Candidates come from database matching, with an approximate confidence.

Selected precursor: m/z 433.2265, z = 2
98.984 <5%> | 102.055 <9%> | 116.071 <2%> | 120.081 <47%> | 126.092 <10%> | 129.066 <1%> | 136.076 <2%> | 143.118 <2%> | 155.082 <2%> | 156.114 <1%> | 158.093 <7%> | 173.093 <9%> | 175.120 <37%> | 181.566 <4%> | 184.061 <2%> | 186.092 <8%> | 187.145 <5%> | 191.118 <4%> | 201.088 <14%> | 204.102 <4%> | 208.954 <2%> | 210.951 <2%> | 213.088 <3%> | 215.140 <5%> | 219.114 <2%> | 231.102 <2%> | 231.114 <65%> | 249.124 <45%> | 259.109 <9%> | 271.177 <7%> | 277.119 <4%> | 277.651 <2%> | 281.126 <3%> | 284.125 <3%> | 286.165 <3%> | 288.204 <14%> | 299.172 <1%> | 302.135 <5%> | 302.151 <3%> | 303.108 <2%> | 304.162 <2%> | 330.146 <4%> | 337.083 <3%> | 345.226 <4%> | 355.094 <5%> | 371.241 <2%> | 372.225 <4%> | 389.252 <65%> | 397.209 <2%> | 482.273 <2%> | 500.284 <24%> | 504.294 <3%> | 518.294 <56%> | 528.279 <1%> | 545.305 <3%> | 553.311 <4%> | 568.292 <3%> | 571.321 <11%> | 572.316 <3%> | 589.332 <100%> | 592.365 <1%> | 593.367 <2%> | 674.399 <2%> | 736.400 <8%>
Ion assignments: 175.120 = y(1)+ | 288.204 = y(2)+ | 389.252 = y(3)+ | 518.294 = y(4)+ | 589.332 = y(5)+ | 736.400 = y(6)+ | 277.119 = b(2)+ | 158.093 = y(1)-NH3+ | 271.177 = y(2)-NH3+ | 371.241 = y(3)-H2O+ | 372.225 = y(3)-NH3+ | 500.284 = y(4)-H2O+ | 571.321 = y(5)-H2O+ | 286.165 = y(5)-H2O++ | 259.109 = b(2)-H2O+ | 330.146 = b(3)-H2O+ | 102.055 = a(1)+ | 249.124 = a(2)+ | 173.093 = internal AE-CO | 187.145 = internal TL-CO | 191.118 = internal FA-CO | 201.088 = internal AE | 215.140 = internal TL | 219.114 = internal FA | 284.125 = internal AET-H2O | 302.135 = internal AET | 120.081 = imm(F)
Plausible peptides:
* EFAETLR (secure)
Modified residues: none; Formula: C38H60N10O13; Calculated monoisotopic mass: 864.4341 Da; Error: +5.0 ppm; Share of listed intensity explained: 75%; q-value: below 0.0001; Protein: Cysteine proteinase 1, mitochondrial (LAP3, Q01532); Taxon: Saccharomyces cerevisiae; Precursor neutral mass: 864.438 Da; Order not fixed by the main ion series: none

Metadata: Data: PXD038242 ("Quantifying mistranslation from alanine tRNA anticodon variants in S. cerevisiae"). Sampled organism(s): Saccharomyces cerevisiae. Conditions of this sample: material: cells; medium: medium lacking leucine and uracil. Protein cleavage by trypsin. Mass spectrometer Orbitrap Eclipse, fragmentation HCD.